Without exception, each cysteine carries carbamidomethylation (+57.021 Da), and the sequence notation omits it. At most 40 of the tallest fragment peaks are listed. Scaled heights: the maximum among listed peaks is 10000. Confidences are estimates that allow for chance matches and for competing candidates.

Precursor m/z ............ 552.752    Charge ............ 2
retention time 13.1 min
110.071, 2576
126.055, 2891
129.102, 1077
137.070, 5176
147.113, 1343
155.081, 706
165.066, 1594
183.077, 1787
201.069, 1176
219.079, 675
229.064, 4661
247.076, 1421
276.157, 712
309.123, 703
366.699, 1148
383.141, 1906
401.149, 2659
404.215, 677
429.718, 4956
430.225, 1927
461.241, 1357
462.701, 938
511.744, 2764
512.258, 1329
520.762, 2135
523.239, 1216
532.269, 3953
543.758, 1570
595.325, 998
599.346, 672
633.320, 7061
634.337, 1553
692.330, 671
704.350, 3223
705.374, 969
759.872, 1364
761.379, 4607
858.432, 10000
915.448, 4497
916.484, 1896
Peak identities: 129.102 -> y1-H2O+, 147.113 -> y1+, 155.081 -> internal GP, 183.077 -> b2-CH4SO+, 219.079 -> a2+, 229.064 -> b2-H2O+, 247.076 -> b2+, 276.157 -> y2+, 383.141 -> b4-H2O+, 401.149 -> b4+, 404.215 -> y4+, 429.718 -> y10++, 461.241 -> y5+, 532.269 -> y6+, 543.758 -> precursor-H2O++, 633.320 -> y7+, 704.350 -> y8+, 761.379 -> y9+, 858.432 -> y10+, 915.448 -> y11+
Putative IDs: {"[+42.0106]-M[+15.9949]GPGATAGGAEK": "99%"}
Protein match: Ras-related protein Rab-1A (RAB1A, P62820) | Position in protein: 176-187 | Neutral mass: 1103.489 Da | Order taken from the database: G9-A10

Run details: Taxon: Homo sapiens. Proteins were proteolysed with trypsin. For these spectra the fragmentation method was HCD.